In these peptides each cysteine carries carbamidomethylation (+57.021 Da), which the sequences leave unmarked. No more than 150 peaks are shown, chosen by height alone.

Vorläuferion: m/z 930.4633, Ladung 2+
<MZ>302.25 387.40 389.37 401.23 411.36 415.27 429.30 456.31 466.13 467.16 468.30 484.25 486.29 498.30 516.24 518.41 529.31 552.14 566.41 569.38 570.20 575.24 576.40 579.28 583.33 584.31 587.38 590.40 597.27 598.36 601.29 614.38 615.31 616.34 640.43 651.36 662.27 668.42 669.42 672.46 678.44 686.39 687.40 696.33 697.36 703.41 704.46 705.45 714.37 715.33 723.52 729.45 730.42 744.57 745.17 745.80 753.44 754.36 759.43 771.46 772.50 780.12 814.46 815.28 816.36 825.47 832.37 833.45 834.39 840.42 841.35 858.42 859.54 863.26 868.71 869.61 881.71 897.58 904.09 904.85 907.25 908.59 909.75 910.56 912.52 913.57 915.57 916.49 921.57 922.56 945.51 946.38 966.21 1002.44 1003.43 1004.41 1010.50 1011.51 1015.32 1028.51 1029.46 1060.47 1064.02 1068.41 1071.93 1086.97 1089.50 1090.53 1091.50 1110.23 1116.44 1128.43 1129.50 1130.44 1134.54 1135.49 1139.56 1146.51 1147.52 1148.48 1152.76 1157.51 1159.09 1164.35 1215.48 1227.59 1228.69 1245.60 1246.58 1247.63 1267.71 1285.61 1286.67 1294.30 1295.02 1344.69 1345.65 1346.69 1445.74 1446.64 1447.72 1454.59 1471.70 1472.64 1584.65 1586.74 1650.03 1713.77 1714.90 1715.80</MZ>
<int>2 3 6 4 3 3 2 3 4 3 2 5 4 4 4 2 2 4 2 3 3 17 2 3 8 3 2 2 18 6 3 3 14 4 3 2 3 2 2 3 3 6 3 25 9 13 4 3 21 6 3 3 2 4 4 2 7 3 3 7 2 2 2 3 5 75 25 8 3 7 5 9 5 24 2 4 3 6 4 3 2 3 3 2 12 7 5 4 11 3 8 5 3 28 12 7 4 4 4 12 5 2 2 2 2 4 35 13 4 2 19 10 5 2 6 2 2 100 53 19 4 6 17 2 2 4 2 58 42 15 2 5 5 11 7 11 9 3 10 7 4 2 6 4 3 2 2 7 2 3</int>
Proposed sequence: GEDITVVGSGIEQGELEK, 0.99
Monoisotopic mass: 1858.9160 Da
Precursor mass error: -2.1 ppm
Matched intensity: 59%
Observed mass: 1858.912 Da
Residues whose order the peaks leave open: G1-I4, G14-E15
Labelled peaks: 575.24 -> y5 | 703.41 -> y6 | 832.37 -> y7 | 945.51 -> y8 | 1002.44 -> y9 | 1089.50 -> y10 | 1146.51 -> y11 | 1245.60 -> y12 | 1344.69 -> y13 | 1445.74 -> y14 | 415.27 -> b4 | 516.24 -> b5 | 615.31 -> b6 | 714.37 -> b7 | 771.46 -> b8 | 858.42 -> b9 | 1028.51 -> b11 | 1157.51 -> b12 | 1285.61 -> b13 | 1471.70 -> b15 | 1584.65 -> b16 | 1713.77 -> b17 | 1128.43 -> y11-18 | 1227.59 -> y12-18 | 597.27 -> b6-18 | 696.33 -> b7-18 | 753.44 -> b8-18 | 840.42 -> b9-18 | 1010.50 -> b11-18 | 1139.56 -> b12-18 | 1454.59 -> b15-17 | 921.57 -> p-18^2 | 576.40 -> y5 M+1 | 598.36 -> b6-18 M+1 | 616.34 -> b6 M+1 | 697.36 -> b7-18 M+1 | 704.46 -> y6 M+1 | 715.33 -> b7 M+1 | 772.50 -> b8 M+1 | 833.45 -> y7 M+1 | 859.54 -> b9 M+1 | 946.38 -> y8 M+1 | 1003.43 -> y9 M+1 | 1029.46 -> b11 M+1 | 1090.53 -> y10 M+1 | 1147.52 -> y11 M+1 | 1228.69 -> y12-18 M+1 | 1246.58 -> y12 M+1 | 1286.67 -> b13 M+1 | 1345.65 -> y13 M+1 | 1446.64 -> y14 M+1 | 1472.64 -> b15 M+1 | 1714.90 -> b17 M+1

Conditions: The sample was obtained from Magallana gigas. Conditions of this sample: material: gill mitochondria; extract: phosphoprotein-enriched mitochondrial proteins. The protein sample was treated with trypsin for digestion. Fragment masses are of low resolution, good to about 0.5 m/z.